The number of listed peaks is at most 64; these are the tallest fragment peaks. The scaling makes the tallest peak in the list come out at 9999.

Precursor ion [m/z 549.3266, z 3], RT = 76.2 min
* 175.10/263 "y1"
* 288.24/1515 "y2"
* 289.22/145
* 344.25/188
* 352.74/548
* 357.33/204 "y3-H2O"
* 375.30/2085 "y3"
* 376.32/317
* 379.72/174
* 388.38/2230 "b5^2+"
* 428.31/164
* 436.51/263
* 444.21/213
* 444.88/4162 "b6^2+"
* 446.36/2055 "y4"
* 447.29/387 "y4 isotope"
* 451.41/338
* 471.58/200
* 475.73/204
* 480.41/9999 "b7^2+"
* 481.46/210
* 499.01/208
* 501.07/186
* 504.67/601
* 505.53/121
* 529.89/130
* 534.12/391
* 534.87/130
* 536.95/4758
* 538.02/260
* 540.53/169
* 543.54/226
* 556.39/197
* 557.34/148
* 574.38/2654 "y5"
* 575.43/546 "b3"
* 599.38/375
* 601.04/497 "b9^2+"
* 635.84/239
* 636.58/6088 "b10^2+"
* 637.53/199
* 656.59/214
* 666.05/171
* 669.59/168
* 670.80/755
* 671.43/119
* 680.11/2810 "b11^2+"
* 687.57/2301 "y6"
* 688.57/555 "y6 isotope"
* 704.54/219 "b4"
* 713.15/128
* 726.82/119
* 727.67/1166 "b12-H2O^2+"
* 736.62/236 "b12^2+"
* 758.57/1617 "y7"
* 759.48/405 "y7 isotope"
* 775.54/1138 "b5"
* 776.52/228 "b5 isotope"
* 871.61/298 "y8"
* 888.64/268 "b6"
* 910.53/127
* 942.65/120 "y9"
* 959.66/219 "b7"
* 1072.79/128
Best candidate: (+304.21)-AQAEALALQASLR, probability 0.99
Modifications: a TMTpro tag on the N-terminus
Calculated monoisotopic mass: 1644.9484 Da
Precursor error: +5.8 ppm
Share of listed intensity explained: 77%
Backbone bonds with an ion: 10 of 12
From protein: Transforming acidic coiled-coil-containing protein 3 (TACC3, Q9Y6A5)
Location: 789-801
Observed mass: 1644.958 Da

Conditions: In terms of species, the sample is from Homo sapiens. Sample details: strain: Ramos; material: cells. The proteins had been digested by trypsin. Fragmentation was done with CID. MS2 resolution: low (0.5 m/z tolerance).